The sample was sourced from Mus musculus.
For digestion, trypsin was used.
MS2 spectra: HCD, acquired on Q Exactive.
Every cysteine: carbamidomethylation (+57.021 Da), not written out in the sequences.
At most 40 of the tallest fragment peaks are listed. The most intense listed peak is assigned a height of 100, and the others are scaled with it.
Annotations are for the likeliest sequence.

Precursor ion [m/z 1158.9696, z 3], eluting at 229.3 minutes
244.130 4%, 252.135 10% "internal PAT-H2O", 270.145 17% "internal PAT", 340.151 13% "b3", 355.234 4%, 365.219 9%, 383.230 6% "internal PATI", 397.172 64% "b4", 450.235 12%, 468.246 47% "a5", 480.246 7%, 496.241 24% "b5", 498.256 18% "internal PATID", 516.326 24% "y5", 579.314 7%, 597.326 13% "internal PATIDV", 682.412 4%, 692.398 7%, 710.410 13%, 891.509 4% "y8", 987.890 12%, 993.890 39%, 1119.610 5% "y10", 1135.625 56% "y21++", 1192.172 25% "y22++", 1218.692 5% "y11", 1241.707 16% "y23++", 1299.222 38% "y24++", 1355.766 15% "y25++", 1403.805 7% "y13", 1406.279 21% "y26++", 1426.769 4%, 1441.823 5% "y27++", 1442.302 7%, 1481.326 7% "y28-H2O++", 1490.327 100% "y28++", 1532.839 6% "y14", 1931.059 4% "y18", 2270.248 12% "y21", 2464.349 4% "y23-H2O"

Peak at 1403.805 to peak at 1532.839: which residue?
Between the peaks lies a gap of 129.034, matching glutamate (E), for which the residue mass is 129.043.

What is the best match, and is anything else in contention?
1) (pyro)-QLDGVPATIDVLPEIVEAVEGKVEVFLDGGVRK, 99%

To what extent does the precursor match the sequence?
theoretical_mz=1158.9625; error=+6.1 ppm.

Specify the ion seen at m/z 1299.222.
The ion at m/z 1299.222 is y24++, corresponding to the last 24 residues (DVLPEIVEAVEGKVEVFLDGGVRK), charge 2+.

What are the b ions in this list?
b3, b4 and b5.

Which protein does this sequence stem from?
2-Hydroxyacid oxidase 1 (Hao1, Q9WU19), residues 264 to 296.